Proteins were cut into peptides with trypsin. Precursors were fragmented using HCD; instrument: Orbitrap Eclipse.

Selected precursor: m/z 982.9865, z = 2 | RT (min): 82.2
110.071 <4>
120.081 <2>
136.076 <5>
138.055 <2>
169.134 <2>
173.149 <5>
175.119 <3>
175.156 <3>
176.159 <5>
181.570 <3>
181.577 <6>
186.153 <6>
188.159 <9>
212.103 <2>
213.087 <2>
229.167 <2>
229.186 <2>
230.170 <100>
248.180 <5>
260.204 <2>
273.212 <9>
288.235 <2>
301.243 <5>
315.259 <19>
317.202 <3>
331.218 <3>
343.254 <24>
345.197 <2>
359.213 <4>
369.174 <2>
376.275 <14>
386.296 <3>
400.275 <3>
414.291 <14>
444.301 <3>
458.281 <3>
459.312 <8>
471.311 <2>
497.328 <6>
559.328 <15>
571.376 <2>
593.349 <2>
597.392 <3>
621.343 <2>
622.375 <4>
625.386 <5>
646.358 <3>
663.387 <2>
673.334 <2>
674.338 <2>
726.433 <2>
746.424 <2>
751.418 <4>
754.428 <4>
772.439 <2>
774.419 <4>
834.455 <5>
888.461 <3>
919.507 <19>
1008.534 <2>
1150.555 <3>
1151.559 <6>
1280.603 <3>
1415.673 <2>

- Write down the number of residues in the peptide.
  Its length is 12 residues.

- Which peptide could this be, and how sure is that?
  [+229.1629]-LTDSQNFDEYM[+15.9949]K[+229.1629] (99%)

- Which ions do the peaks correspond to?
  376.275 (y1); 343.254 (b1); 444.301 (b2); 559.328 (b3); 646.358 (b4); 774.419 (b5); 888.461 (b6); 1150.555 (b8); 459.312 (y2-CH4SO); 622.375 (y3-CH4SO); 751.418 (y4-CH4SO); 315.259 (a1); 746.424 (a5); 120.081 (imm F); 136.076 (imm Y); 230.170 (whole tag)

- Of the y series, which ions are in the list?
  y1.

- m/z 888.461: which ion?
  You are looking at b6 at m/z 888.461, which corresponds to the first 6 residues (LTDSQN), charge 1+.